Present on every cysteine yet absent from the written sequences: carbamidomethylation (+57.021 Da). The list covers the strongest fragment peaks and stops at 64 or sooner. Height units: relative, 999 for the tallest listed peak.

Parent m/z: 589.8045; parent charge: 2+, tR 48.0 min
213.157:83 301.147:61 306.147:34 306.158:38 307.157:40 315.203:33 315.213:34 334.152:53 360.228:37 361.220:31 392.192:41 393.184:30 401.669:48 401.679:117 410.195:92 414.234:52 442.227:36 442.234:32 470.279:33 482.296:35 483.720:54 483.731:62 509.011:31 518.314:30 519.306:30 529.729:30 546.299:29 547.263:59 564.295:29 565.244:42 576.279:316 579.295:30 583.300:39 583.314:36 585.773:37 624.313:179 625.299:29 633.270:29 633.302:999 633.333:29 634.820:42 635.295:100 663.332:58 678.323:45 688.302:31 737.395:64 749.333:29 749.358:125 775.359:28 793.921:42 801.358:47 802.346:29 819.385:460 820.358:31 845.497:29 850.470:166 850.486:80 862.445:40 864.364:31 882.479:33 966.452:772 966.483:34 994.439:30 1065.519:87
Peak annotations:
* 392.192 = y4
* 576.279 = y6 +PS
* 633.302 = y7 +G
* 819.385 = y8 +W
* 410.195 = y8 2+
* 966.452 = y9 +F
* 483.731 = y9 2+
* 1065.519 = y10 +V
* 213.157 = b2 +IV
* 360.228 = b3 +F
* 546.299 = b4 +W
* 801.358 = y8-H2O
* 802.346 = y8-NH3
* 401.679 = y8-NH3 2+
* 518.314 = a4
* 306.158 = int FW-CO
* 334.152 = int FW
Putative peptide: IVFWGPSMGGK
Confidence: 99%
Mods: none
Elemental formula: C56H83N13O13S
Precursor error: -0.8 ppm
Cleavages seen: 6 of 10
Observed mass: 1177.594 Da
Stretches of unproven order: P6-S7, M8-K11

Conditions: Organism of origin: Candidatus Lokiarchaeum ossiferum. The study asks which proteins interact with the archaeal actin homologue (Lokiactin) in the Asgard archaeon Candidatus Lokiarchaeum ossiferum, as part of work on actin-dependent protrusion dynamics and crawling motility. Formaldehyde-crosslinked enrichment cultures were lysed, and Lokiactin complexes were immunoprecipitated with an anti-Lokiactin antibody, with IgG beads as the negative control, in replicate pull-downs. Sample details: material: formaldehyde-crosslinked cell lysate; treatment: IgG beads (control); extract: immunoprecipitation, on-bead digest. Cleaved with trypsin. Instrument: timsTOF HT.